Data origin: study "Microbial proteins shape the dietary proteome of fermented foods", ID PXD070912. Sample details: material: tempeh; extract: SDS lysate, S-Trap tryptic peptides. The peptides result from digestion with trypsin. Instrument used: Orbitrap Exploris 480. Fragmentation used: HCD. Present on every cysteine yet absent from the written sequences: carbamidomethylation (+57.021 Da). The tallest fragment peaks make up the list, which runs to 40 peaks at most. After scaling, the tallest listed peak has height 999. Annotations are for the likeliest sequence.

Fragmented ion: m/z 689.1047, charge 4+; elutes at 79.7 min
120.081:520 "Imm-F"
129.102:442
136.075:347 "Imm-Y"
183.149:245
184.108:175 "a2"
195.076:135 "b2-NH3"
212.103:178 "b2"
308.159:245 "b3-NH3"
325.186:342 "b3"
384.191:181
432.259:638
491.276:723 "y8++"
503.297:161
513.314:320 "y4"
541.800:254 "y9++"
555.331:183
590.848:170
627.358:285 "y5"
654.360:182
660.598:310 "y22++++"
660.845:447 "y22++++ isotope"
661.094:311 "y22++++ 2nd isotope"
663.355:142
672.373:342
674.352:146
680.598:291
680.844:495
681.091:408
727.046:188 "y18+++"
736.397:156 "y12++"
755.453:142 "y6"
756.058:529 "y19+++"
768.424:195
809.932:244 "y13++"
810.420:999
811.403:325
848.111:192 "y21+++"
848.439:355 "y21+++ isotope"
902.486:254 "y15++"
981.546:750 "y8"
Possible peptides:
#1 NPIYSNNFGKFFEITPEKNPQLR (99%)
Mods: none | Chemical formula: C127H189N33O36 | Precursor mass error: -2.8 ppm | Precursor neutral mass: 2752.390 Da | Stretches of unproven order: N6-F8, G9-K10, F12-I14, P16-E17, P20-R23